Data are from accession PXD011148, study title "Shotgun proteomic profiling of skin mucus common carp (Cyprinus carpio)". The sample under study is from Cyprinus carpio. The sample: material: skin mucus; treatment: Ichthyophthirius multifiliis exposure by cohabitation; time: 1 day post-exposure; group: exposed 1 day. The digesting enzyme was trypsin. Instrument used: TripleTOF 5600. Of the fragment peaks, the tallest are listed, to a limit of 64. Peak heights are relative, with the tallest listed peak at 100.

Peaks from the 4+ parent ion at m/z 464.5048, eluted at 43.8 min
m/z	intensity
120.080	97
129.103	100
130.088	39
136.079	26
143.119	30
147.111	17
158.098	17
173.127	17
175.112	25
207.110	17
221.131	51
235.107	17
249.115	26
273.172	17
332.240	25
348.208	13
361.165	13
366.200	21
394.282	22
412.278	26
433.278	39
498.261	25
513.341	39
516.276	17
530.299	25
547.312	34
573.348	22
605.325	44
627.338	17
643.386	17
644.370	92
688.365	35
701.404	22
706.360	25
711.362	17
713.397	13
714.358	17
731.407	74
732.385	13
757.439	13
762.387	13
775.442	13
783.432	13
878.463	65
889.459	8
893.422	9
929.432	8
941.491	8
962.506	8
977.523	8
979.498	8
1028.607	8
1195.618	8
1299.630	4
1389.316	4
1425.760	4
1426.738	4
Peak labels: 120.080 = imm. F | 129.103 = y1-H2O | 130.088 = y1-NH3 | 143.119 = a2 | 147.111 = y1 | 207.110 = internal-FS-CO | 235.107 = internal-FS | 366.200 = y7 2+ | 394.282 = b4-H2O | 433.278 = y4 | 513.341 = b5 | 530.299 = y5-NH3 | 547.312 = y5 | 627.338 = y6-NH3 | 643.386 = b6-NH3 | 644.370 = y6 | 713.397 = y7-H2O | 731.407 = y7 | 757.439 = b7-H2O | 762.387 = b14 2+ | 775.442 = b7 | 878.463 = y8 | 962.506 = y9-NH3 | 977.523 = b9 | 1195.618 = y11
Possible peptides:
  GLKLTFDTTFSPNTGKK, high
Mods: none
Molecular formula: C84H135N21O26
Monoisotopic mass: 1853.9887 Da
Bond coverage: 10 of 16
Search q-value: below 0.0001
Order not shown by the fragments: G1-T5, G15-K16